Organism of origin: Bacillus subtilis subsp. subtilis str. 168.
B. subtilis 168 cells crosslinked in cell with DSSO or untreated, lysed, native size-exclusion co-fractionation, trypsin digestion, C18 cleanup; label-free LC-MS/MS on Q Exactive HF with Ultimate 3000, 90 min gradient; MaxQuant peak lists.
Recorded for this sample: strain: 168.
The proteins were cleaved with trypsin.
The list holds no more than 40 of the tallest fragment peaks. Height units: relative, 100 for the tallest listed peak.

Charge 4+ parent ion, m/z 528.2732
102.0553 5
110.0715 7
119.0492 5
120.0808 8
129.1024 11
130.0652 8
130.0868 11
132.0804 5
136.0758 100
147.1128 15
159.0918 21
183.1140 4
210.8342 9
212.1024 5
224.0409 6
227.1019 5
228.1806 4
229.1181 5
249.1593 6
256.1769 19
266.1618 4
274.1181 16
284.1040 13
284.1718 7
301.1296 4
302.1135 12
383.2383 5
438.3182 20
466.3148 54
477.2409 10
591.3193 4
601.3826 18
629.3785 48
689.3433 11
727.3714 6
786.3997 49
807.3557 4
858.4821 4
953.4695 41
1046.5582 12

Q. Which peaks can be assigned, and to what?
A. 147.1128 -> y1+ | 284.1718 -> y2+ | 383.2383 -> y3+ | 727.3714 -> y6+ | 953.4695 -> y8+ | 477.2409 -> y8++ | 256.1769 -> b2+ | 466.3148 -> b4+ | 629.3785 -> b5+ | 129.1024 -> y1-H2O+ | 130.0868 -> y1-NH3+ | 266.1618 -> y2-H2O+ | 120.0808 -> b2-NH3++ | 228.1806 -> a2+ | 438.3182 -> a4+ | 601.3826 -> a5+ | 212.1024 -> internal NP | 227.1019 -> internal PE | 229.1181 -> internal ID | 274.1181 -> internal DW-CO | 301.1296 -> internal WN | 302.1135 -> internal DW | 102.0553 -> immonium E | 110.0715 -> immonium H | 136.0758 -> immonium Y | 159.0918 -> immonium W

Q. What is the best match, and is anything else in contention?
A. RVPLYIDWNPETQDVHK (confidence 99%)

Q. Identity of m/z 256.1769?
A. m/z 256.1769: b2+, the first 2 residues (RV), charge 1+.

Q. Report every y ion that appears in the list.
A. y1, y2, y3, y6 and y8.

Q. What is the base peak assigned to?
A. That's immonium Y at m/z 136.0758, in other words the immonium ion of tyrosine.